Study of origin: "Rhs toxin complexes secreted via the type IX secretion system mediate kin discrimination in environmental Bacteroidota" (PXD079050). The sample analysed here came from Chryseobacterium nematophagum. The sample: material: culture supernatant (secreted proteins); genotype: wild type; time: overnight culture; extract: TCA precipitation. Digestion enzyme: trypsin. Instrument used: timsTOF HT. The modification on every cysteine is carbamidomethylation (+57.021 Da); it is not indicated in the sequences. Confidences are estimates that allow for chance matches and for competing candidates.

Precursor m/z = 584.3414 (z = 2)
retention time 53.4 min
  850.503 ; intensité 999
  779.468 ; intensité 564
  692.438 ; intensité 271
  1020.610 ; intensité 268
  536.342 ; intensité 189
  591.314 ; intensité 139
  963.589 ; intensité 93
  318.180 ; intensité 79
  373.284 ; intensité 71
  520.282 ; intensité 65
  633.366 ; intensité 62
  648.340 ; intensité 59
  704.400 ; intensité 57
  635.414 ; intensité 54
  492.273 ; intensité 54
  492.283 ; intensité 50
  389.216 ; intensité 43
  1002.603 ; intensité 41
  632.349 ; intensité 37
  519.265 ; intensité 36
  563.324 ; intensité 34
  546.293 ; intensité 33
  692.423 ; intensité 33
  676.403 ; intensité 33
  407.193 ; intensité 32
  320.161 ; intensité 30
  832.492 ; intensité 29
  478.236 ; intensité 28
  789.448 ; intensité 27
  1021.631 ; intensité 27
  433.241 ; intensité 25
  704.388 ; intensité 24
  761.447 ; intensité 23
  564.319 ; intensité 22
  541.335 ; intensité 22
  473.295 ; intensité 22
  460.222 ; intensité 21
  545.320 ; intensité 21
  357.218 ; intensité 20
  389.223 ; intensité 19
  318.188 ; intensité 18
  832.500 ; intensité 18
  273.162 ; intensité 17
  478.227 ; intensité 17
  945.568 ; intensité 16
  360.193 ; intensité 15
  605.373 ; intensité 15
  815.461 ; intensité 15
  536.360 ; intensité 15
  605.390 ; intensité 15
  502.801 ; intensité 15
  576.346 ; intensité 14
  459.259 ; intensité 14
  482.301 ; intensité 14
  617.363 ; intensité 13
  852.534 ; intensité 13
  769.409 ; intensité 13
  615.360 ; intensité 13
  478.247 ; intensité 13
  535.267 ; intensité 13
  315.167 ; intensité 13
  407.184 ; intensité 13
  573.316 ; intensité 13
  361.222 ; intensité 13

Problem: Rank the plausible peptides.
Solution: FGIASGVYLLK
P(correct): 99%

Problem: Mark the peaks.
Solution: 315.17 = int(ASGV), 318.18 = b3+, 320.16 = int(GVY), 361.22 = a4+, 373.28 = y3+, 389.22 = b4+, 407.19 = int(SGVY), 473.30 = y9-H2O++, 482.30 = y9++, 536.34 = y4+, 632.35 = b7+, 635.41 = y5+, 692.44 = y6+, 761.45 = y7-H2O+, 779.47 = y7+, 832.49 = y8-H2O+, 850.50 = y8+, 945.57 = y9-H2O+, 963.59 = y9+, 1002.60 = y10-H2O+, 1020.61 = y10+

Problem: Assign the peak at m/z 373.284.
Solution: Ion y3+ is the peak at m/z 373.284: the last 3 residues (LLK), charge 1+.

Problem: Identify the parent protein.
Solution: T9SS C-terminal target domain-containing protein (D1631_04930, A0A3M7TCW8), residues 782 to 792 (not unique: other genes encoding it, 1).

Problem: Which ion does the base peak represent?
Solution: The ion at m/z 850.503 is y8+, corresponding to the last 8 residues (ASGVYLLK), charge 1+.